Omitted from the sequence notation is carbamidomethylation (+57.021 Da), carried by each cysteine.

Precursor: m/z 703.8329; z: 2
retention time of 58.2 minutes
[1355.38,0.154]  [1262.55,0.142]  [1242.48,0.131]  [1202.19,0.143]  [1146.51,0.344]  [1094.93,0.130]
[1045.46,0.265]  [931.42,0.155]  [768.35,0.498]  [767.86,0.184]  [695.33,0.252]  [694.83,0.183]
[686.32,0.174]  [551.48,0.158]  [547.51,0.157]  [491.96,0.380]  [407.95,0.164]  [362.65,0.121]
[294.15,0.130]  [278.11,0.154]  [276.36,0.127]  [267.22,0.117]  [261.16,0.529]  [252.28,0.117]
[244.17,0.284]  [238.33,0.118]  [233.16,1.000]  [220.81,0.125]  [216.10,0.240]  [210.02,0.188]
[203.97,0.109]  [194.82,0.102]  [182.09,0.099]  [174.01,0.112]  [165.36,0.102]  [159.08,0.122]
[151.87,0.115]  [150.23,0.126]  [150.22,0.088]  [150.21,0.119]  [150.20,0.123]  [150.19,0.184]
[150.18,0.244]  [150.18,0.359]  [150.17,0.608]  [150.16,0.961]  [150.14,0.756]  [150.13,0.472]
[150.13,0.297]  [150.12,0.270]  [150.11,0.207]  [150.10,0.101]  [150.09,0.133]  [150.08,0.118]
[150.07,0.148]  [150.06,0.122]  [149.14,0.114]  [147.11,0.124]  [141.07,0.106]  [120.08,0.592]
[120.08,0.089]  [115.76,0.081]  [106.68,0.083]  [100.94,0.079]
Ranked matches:
1. FLTNYDTNSGFK (80%)
2. something else (20%)
Precursor neutral mass: 1405.651 Da
Fragment annotation: 233.16 (a(2)), 120.08 (immonium F), 261.16 (b(2)), 768.35 (y(7)), 1146.51 (y(10)), 1045.46 (y(9)), 695.33 (prec-H2O++ isotope), 694.83 (prec-H2O++), 931.42 (y(8)), 147.11 (y(1))

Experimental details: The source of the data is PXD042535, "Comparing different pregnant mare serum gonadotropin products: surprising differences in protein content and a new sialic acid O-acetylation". Sample origin: Equus caballus. The study compares the protein composition and the site-specific N-glycosylation of four commercial pregnant mare serum gonadotropin (equine chorionic gonadotropin) products by proteomics. Each product is one run, analysed for protein identification and glycopeptides. Sample details: material: pregnant mare serum gonadotropin product; product: company C. The peptides come from proteins digested with trypsin. Instrument used: Q Exactive.